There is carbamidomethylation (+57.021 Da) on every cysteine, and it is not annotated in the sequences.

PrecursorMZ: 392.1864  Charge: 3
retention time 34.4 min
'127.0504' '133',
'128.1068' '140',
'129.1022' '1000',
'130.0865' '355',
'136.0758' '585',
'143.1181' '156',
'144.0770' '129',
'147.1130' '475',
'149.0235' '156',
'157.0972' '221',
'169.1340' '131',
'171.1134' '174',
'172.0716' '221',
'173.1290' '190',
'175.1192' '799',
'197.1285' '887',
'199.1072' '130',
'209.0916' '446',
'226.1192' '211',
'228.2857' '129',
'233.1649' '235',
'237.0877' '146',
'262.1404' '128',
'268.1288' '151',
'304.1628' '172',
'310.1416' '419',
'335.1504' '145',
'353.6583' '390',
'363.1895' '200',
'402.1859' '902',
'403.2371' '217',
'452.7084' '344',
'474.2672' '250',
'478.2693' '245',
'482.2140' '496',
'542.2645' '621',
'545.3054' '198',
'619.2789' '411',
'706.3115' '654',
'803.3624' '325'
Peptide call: NGVTPSHFCR
ID confidence: near certain
Modified residues: only the fixed ones; Molecular formula: C49H75N17O15S; Monoisotopic mass: 1173.5349 Da; Error: +2.1 ppm; Matched intensity: 39%; Bond coverage: 8 of 9; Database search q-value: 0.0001; Protein match: Ribosomal protein S19 (RpS19, Q5UAM3); Species: Bombyx mori; Precursor neutral mass: 1173.537 Da; Residues whose order the peaks leave open: N1-G2
Fragment matches: 175.1192: y1; 335.1504: y2; 482.2140: y3; 619.2789: y4; 310.1416: y4++; 706.3115: y5; 353.6583: y5++; 803.3624: y6; 402.1859: y6++; 452.7084: y7++; 172.0716: b2; 144.0770: a2

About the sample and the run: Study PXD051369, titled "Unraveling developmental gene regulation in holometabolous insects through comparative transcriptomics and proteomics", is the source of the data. The sample comes from Bombyx mori. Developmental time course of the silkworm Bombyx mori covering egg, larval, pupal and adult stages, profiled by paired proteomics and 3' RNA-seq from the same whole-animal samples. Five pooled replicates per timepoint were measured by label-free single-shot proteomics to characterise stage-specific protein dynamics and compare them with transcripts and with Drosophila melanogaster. Experimental condition: material: whole animal; time: egg, freshly laid (white); stage: egg. Digestion of the proteins employed trypsin. Peptides were fragmented with HCD and the spectra were recorded on Orbitrap Exploris 480.